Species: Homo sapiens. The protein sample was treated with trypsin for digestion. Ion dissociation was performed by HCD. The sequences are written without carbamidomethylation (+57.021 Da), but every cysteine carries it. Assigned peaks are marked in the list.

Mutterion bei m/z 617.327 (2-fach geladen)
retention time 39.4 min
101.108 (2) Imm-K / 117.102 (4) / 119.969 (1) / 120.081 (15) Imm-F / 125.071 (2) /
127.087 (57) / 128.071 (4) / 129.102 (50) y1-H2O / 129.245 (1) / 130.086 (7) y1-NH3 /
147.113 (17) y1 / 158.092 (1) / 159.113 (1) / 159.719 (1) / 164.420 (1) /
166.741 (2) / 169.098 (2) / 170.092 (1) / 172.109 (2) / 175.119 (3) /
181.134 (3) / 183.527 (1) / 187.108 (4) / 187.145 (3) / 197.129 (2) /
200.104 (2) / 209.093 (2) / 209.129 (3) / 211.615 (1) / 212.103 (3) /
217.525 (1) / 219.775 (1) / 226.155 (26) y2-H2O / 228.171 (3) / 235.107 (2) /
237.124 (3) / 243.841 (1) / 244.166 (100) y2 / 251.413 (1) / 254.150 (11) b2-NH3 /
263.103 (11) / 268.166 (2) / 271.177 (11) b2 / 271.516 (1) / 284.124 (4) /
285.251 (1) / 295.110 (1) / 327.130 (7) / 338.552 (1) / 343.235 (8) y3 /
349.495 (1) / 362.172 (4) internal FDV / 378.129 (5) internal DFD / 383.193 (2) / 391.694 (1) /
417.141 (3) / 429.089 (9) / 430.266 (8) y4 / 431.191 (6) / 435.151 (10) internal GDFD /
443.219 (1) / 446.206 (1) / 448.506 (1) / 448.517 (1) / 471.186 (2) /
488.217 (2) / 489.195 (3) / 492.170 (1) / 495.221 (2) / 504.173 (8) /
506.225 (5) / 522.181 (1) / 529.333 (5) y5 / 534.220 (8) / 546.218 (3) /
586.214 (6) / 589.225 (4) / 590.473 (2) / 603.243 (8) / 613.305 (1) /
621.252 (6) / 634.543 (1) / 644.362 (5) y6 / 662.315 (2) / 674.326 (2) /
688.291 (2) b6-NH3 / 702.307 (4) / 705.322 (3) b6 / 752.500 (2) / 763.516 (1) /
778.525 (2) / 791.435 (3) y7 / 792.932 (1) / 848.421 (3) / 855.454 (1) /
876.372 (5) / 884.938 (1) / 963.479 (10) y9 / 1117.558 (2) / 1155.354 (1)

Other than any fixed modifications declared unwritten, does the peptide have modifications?
Yes, record carbamylation on the N-terminus.

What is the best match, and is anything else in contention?
(carb)-VKGDFDVSVPK (very high)

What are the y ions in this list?
y1, y2, y3, y4, y5, y6, y7 and y9.

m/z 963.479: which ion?
m/z 963.479, ion y9, the last 9 residues (GDFDVSVPK), charge 1+.

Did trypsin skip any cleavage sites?
Missed after K2; count 1.

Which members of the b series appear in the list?
b2 and b6.